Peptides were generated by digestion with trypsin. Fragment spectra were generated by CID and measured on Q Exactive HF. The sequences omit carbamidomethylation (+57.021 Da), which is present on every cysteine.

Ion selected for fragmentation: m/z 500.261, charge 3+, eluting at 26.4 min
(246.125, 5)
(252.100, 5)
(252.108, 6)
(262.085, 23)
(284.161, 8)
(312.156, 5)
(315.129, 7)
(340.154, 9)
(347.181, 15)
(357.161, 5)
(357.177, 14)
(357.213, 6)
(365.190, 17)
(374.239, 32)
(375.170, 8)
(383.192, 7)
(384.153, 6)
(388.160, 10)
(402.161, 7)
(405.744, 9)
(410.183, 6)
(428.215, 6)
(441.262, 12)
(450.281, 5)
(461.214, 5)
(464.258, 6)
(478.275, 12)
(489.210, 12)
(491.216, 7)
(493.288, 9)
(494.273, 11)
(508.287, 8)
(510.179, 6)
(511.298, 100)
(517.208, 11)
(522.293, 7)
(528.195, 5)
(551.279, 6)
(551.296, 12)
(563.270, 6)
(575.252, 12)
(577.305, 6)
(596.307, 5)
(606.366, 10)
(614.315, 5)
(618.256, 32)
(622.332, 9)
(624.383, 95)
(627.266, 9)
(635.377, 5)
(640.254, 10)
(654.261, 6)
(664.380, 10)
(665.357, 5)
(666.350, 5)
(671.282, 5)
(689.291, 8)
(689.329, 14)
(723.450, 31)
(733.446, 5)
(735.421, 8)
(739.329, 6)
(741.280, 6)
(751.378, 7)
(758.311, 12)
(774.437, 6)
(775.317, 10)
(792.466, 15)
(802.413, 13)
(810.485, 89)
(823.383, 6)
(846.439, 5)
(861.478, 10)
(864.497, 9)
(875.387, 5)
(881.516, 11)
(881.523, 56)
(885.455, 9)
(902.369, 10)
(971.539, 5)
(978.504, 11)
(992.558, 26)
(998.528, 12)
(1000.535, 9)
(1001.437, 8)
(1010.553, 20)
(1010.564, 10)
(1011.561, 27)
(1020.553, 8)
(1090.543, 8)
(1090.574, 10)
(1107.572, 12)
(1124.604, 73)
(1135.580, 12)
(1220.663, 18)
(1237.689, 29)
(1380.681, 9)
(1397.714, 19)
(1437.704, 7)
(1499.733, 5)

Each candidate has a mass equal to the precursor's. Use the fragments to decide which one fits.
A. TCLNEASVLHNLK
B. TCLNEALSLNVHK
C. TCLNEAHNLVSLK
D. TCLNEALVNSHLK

Option A: TCLNEASVLHNLK.

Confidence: 0.99
Matched peaks:
252.11 → int. HN
262.09 → b2
315.13 → int. NEA
357.16 → b3-H2O
357.18 → int. LNE
357.21 → y3-NH3
365.19 → int. LHN
374.24 → y3
375.17 → b3
402.16 → int. NEAS
405.74 → y7^2+
428.22 → int. LNEA
441.26 → y8^2+
461.21 → a4
464.26 → int. VLHN
478.28 → int. LHNL
489.21 → b4
493.29 → y4-H2O
494.27 → y4-NH3
511.30 → y4
517.21 → int. CLNE
563.27 → b10^2+
618.26 → b5
624.38 → y5
671.28 → b6-H2O
689.29 → b6
723.45 → y6
758.31 → b7-H2O
792.47 → y7-H2O
810.49 → y7
864.50 → y8-NH3
875.39 → b8
881.52 → y8
992.56 → y9-H2O
1010.56 → y9
1107.57 → y10-NH3
1124.60 → y10
1220.66 → y11-NH3
1237.69 → y11
1380.68 → y12-NH3
1397.71 → y12